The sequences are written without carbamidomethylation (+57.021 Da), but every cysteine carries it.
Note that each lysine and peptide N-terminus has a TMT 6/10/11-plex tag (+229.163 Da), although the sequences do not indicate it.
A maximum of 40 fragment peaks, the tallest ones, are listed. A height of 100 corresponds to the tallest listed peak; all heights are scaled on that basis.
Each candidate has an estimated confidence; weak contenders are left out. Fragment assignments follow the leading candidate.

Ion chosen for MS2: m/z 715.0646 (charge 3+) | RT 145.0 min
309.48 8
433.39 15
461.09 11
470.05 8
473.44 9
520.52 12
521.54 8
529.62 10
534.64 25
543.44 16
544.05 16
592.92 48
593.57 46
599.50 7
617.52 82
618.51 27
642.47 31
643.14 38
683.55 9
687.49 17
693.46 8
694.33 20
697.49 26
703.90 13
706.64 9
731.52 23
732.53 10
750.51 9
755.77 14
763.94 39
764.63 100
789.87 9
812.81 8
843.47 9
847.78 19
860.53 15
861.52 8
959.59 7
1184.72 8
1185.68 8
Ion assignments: y2 +GK at 433.39; y3 +S at 520.52; y4 +P at 617.52; y4^2+ at 309.48; y5 +N at 731.52; y6 +E at 860.53; y7 +V at 959.59; b6^2+ at 470.05; b7^2+ +F at 543.44; b8 +V at 1184.72; b8^2+ at 592.92; b9^2+ +V at 642.47; b11^2+ +EN at 763.94; b12^2+ +P at 812.81; y4-H2O at 599.50; y6-NH3 at 843.47; b7-H2O^2+ at 534.64; y4 M+1 at 618.51; y5 M+1 at 732.53; y6 M+1 at 861.52
Assignment: EHIIDTFVVENPSGK
Chance of being right: 0.99
Modified residues: only the fixed ones | Formula: C91[13C]8H157N21[15N]2O29 | Mass error: -0.3 ppm | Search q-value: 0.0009 | Protein: Glycylpeptide N-tetradecanoyltransferase 2 (Nmt2, O70311) | Protein positions: 412-426

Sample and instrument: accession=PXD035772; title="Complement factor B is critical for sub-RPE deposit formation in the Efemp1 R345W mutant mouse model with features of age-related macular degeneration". The sample was taken from Mus musculus. Enzyme used for proteolysis: trypsin. Spectra were acquired by CID fragmentation; the instrument was Orbitrap Fusion Lumos. Fragments were measured at unit resolution, so match them within 0.5 m/z.